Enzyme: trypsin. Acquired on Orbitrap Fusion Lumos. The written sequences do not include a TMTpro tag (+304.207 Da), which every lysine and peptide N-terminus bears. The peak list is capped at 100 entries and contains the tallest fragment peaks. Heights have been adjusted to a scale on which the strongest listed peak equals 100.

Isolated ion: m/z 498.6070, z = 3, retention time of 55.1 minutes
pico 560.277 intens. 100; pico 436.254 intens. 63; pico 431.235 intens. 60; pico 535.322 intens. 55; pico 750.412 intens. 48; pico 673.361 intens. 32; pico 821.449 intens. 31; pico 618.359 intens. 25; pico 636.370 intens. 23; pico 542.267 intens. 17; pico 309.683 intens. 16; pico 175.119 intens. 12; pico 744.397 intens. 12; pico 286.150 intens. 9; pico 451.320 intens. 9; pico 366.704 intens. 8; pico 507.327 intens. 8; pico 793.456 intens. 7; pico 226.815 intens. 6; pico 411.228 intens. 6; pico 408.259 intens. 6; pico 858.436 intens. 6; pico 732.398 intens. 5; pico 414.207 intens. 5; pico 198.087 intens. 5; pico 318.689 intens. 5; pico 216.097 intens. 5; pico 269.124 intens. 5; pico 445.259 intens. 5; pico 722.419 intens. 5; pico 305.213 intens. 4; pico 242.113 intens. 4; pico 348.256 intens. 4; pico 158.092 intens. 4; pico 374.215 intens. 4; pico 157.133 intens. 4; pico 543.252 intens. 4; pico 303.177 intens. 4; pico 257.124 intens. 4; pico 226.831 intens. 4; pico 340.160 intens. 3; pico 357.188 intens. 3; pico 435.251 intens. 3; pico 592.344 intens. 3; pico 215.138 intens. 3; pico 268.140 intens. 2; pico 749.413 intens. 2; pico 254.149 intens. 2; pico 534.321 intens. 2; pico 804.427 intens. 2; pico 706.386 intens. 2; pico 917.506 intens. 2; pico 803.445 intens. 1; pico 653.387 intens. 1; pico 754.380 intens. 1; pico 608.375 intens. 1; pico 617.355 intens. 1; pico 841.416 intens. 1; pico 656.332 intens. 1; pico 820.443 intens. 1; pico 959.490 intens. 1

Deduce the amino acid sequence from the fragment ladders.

The neutral mass is 1492.799 Da for the 3+ precursor at m/z 498.6070.

The y-ion series, read from the C-terminus, with a start of 19.018 (water plus a proton):
y1 175.119: +156.101 = R
y2 303.177: +128.058 = Q
y3 374.215: +71.038 = A
y4 431.235: +57.020 = G
y5 560.277: +129.042 = E
y6 673.361: +113.084 = L/I
y7 744.397: +71.036 = A
y8 858.436: +114.039 = N
y9 959.490: +101.054 = T
Delta mass, final y ion to intact peptide (MH+): 534.32 = a gap, perhaps E + T, or M + V, after taking off the terminal +304.21

b ions, from the N-terminus, starting at a proton (1.007):
b1 436.254: +435.247 = M with the terminal +304.21
b2 535.322: +99.068 = V
b3 636.370: +101.048 = T
b4 750.412: +114.042 = N
b5 821.449: +71.037 = A

The spectrum is assigned to MVTNAIEGAQR, calculated mass 1492.799 Da. The mass differences alone cannot distinguish L from I.

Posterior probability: 0.99
Assigned peaks:
mz,ion
158.092,y1-NH3
175.119,y1
198.087,internal-TN-H2O
216.097,internal-TN
257.124,internal-GAQ
286.150,y2-NH3
303.177,y2
305.213,intact tag
357.188,y3-NH3
374.215,y3
408.259,a1
414.207,y4-NH3
431.235,y4
436.254,b1
507.327,a2
535.322,b2
542.267,y5-H2O
543.252,y5-NH3
560.277,y5
608.375,a3
618.359,b3-H2O
636.370,b3
656.332,y6-NH3
673.361,y6
722.419,a4
732.398,b4-H2O
744.397,y7
750.412,b4
793.456,a5
803.445,b5-H2O
804.427,b5-NH3
821.449,b5
841.416,y8-NH3
858.436,y8
917.506,b6-NH3
959.490,y9